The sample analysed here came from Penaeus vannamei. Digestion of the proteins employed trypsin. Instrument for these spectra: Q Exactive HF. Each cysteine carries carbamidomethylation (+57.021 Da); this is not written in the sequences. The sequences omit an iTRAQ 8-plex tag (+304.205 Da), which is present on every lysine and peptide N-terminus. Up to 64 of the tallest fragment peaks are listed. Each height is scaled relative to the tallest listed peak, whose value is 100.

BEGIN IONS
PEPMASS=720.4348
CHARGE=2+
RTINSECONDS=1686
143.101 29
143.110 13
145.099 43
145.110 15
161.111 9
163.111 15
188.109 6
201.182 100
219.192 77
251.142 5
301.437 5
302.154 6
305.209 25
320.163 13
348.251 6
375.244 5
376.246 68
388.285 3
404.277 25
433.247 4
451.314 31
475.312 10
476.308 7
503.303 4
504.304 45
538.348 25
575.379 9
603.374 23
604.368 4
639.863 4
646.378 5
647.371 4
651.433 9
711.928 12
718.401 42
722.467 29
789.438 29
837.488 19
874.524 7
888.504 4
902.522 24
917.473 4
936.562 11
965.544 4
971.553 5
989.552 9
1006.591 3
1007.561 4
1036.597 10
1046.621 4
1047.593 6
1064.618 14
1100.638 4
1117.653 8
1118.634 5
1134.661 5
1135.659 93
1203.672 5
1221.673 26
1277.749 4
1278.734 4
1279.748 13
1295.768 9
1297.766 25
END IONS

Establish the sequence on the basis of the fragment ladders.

The precursor at m/z 720.4348, charge 2+, has a neutral mass of 1438.855 Da.

Start at 19.018 (water plus a proton) and follow the y series from the C-terminus:
y1 451.314: +432.296 = K(+304.21)
y2 538.348: +87.034 = S
y3 651.433: +113.085 = L/I
y4 722.467: +71.034 = A
y5 837.488: +115.021 = D
y6 936.562: +99.074 = V
y7 1064.618: +128.056 = Q
Subtract the last y ion from the whole peptide (MH+): 375.24 = A with the terminal +304.21

From a start of one proton (1.007), the b ions read from the N-terminal end:
b1 376.246: +375.239 = A with the terminal +304.21
b2 504.304: +128.058 = Q
b3 603.374: +99.070 = V
b4 718.401: +115.027 = D
b5 789.438: +71.037 = A
b6 902.522: +113.084 = L/I
b7 989.552: +87.030 = S
From the last b ion to the whole peptide (MH+, less water): 432.30 = K(+304.21)

The matched peptide reads AQVDALSK and has a calculated mass of 1438.861 Da. These steps cannot tell L from I.

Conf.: 0.99
Fragment annotation: intact tag (305.209) | a1+ (348.251) | b1+ (376.246) | y1+ (451.314) | a2+ (476.308) | b2+ (504.304) | y2+ (538.348) | a3+ (575.379) | b3+ (603.374) | y3+ (651.433) | parent-NH3++ (711.928) | b4+ (718.401) | y4+ (722.467) | b5+ (789.438) | y5+ (837.488) | a6+ (874.524) | b6+ (902.522) | y6+ (936.562) | b7-H2O+ (971.553) | b7+ (989.552) | y7-H2O+ (1046.621) | y7-NH3+ (1047.593) | y7+ (1064.618)